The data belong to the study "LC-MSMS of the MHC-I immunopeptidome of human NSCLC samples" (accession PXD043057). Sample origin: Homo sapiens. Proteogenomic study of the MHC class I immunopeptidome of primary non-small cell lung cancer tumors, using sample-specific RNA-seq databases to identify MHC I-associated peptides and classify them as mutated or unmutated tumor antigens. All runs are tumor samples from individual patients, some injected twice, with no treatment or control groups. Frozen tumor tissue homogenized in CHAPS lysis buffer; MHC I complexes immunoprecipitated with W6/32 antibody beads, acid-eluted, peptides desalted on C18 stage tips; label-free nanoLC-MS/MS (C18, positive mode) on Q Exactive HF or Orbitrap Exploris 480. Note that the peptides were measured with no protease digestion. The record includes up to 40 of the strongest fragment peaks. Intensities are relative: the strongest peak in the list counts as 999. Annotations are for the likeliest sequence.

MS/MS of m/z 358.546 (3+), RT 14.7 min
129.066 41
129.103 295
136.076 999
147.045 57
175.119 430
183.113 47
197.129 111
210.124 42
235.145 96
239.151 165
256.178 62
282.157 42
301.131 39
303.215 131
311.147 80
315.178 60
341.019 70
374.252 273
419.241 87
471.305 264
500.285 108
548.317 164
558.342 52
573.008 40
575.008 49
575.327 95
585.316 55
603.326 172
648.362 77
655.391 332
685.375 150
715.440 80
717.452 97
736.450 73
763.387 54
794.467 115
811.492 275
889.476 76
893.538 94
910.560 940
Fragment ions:
Y immonium 136.076
y1 175.119
b3^2 210.124
a2 235.145
internal VR 256.178
y2 303.215
y3 374.252
b3 419.241
y4 471.305
y5 558.342
a5 575.327
b5-H2O 585.316
b5 603.326
y6 655.391
y7-NH3 794.467
y7 811.492
y8-NH3 893.538
y8 910.560
Call: YVRPSPAKR [high, 99%]
PTMs: none; Protein's organism: Homo sapiens; Order taken from the database: none